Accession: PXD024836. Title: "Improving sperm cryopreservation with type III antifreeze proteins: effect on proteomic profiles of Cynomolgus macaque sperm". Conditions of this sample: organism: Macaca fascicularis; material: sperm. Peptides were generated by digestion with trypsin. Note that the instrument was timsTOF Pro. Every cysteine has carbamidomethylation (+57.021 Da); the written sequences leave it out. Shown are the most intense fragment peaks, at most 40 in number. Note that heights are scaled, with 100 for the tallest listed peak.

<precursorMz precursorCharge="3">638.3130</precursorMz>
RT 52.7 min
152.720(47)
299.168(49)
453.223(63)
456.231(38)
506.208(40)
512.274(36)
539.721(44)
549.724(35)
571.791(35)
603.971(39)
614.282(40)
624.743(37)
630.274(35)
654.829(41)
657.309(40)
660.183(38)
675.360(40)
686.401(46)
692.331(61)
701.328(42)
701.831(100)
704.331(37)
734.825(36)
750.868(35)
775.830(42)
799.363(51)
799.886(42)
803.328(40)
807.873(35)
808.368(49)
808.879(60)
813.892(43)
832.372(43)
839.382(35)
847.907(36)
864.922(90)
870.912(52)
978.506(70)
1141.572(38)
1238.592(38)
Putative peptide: NALNVEMYHEIMHALK [fairly high, 90%]
Mods: none
Chemical formula: C84H133N23O24S2
Precursor error: -8.5 ppm
Matched intensity: 29%
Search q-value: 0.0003
Neutral mass: 1911.917 Da
Residues whose order the peaks leave open: N1-L3, E6-M7, H9-K16
Annotated peaks:
978.506: y8
453.223: internal IMHA
692.331: y11-H2O++
799.363: y13-NH3++
299.168: b3
808.368: y13++ isotope
701.328: y11++
1141.572: y9
512.274: b5
750.868: y12++
807.873: y13++